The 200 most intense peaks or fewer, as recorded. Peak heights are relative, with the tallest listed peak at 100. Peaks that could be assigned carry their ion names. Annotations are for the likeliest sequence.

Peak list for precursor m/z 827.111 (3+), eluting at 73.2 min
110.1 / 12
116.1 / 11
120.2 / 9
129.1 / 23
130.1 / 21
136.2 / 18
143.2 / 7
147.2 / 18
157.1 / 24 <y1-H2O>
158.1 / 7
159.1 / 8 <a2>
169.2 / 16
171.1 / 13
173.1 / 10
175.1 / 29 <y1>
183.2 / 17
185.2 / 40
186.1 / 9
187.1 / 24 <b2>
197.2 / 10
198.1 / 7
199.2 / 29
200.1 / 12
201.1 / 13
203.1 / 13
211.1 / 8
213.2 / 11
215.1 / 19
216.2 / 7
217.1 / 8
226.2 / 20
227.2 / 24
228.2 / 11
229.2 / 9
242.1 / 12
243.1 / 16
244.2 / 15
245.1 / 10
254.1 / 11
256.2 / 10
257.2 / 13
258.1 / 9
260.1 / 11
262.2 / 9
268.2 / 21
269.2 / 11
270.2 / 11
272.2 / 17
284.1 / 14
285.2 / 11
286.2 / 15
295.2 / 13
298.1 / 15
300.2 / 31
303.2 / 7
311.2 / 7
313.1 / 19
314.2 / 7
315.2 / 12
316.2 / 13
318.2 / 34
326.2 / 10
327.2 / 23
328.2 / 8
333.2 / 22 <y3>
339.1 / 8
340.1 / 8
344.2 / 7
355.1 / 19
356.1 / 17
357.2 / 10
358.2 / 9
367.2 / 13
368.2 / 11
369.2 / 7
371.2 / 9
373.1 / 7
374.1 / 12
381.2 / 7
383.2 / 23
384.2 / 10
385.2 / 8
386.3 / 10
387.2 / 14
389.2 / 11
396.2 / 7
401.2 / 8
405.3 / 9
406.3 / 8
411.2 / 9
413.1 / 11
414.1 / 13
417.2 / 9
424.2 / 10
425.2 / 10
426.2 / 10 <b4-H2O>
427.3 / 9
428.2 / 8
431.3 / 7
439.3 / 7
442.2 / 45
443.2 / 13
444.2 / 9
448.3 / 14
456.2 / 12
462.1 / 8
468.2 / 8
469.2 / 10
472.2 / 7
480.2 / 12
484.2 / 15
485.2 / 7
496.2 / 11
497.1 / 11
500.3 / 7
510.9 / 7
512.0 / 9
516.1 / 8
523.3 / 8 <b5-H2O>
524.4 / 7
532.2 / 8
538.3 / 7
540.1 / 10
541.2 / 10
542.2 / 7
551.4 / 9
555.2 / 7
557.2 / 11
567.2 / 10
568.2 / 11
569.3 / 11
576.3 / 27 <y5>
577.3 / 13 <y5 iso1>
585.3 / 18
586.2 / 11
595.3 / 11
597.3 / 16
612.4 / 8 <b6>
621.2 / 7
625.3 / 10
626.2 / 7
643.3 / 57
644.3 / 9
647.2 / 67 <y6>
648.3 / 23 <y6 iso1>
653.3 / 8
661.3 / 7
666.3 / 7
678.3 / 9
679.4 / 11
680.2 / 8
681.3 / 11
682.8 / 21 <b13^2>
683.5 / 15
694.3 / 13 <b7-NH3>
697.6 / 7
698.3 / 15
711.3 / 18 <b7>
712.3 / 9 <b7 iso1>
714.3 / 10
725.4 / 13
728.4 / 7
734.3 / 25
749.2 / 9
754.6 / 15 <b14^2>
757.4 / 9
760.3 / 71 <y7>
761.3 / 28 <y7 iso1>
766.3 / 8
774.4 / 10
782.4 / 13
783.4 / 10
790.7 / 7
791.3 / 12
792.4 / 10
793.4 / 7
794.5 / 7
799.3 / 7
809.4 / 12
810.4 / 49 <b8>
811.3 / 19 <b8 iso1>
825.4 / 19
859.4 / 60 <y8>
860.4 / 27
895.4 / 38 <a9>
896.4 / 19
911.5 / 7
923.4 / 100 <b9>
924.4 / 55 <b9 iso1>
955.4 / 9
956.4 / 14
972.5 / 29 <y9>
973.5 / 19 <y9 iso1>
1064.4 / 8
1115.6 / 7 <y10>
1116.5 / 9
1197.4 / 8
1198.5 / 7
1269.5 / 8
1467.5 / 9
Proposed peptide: EGTRPAVVIPTNEE[+14.0157]LVIAQDASR, 70% / EGTRPAVVIPTNE[+14.0157]ELVIAQDASR, 15%
Too few site-determining ions to place the modification firmly.
Neutral mass: 2478.311 Da

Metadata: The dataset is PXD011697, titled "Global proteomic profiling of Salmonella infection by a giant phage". Sample source (organism): Salmonella phage SPN3US. The sample: material: cells; medium: M9CA medium with glucose. The peptides come from proteins digested with trypsin. The instrument used was Orbitrap Fusion Lumos. Fragment tolerance: 0.5 m/z.